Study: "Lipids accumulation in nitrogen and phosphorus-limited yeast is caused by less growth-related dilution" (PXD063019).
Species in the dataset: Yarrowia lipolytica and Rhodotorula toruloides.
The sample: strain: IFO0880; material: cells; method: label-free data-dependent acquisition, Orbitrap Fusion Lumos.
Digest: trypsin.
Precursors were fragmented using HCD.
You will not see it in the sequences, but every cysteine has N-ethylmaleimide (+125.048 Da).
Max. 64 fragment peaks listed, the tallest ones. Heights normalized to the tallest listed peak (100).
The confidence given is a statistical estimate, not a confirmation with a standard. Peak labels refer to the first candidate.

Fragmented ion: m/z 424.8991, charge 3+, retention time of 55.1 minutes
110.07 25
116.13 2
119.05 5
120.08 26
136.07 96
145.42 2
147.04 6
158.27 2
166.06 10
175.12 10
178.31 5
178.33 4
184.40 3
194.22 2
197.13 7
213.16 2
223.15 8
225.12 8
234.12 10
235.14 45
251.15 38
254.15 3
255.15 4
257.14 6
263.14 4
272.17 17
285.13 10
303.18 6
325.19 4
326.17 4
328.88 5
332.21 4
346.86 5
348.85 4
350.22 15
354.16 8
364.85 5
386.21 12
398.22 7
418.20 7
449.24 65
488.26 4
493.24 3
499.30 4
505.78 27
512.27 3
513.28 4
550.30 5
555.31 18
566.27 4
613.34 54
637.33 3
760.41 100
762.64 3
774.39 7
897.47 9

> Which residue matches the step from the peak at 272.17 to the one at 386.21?
The distance between the peaks is 114.04, which fits the residue mass of asparagine (N), 114.04.

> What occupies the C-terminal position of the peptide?
Arginine, i.e. R.

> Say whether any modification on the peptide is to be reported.
No, none to report.

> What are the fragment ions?
175.12 is y1 +R, 272.17 is y2 +P, 386.21 is y3 +N, 499.30 is y4 +L, 613.34 is y6 +GG, 760.41 is y7 +F, 897.47 is y8 +H, 449.24 is y8++, 505.78 is y9++ +L, 555.31 is y10++ +V, 263.14 is b2 +YV, 513.28 is b4 +LH, 257.14 is b4++, 774.39 is b7 +FGG, 255.15 is y2-NH3, 235.14 is a2, 213.16 is VL internal, 223.15 is LH-CO internal, 251.15 is LH internal, 285.13 is HF internal, 325.19 is LNP internal, 350.22 is VLH internal, 398.22 is LHF internal, 110.07 is imm H, 120.08 is imm F, 136.07 is imm Y

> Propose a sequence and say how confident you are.
YVLHFGGLNPR
Estimated confidence: firm
Could also be: -

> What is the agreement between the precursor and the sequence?
Using the theoretical m/z of 424.8998, one obtains an error of -1.6 ppm.

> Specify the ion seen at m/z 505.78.
m/z 505.78 represents y9++, namely the last 9 residues (LHFGGLNPR), charge 2+.